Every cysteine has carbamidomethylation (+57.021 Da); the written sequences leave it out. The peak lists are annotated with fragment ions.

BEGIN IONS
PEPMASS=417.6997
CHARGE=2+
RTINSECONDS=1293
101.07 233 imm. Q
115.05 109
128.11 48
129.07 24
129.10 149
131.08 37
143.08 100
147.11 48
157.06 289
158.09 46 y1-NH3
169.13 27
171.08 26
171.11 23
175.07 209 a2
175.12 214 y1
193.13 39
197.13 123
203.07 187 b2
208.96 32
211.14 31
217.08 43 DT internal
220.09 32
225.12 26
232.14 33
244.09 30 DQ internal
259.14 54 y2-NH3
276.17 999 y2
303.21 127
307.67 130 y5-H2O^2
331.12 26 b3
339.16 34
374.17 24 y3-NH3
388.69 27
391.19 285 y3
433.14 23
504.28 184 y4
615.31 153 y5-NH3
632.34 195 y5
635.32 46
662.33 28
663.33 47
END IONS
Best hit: SDQIDTR (99%)
Elemental formula: C32H55N11O15
Mass error: -3.7 ppm
Matched intensity: 66%
Backbone bonds with an ion: 5 of 6
Protein's organism: Homo sapiens
Neutral mass: 833.385 Da
Residues the ladder does not order: S1-D2

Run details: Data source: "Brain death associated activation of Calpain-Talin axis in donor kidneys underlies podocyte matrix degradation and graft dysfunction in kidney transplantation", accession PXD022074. The sample was taken from Homo sapiens. Experimental condition: run type: fraction series; material: kidney cortex biopsy, pooled; fraction: gel slice 02. Protein cleavage by trypsin. The instrument was Q Exactive HF.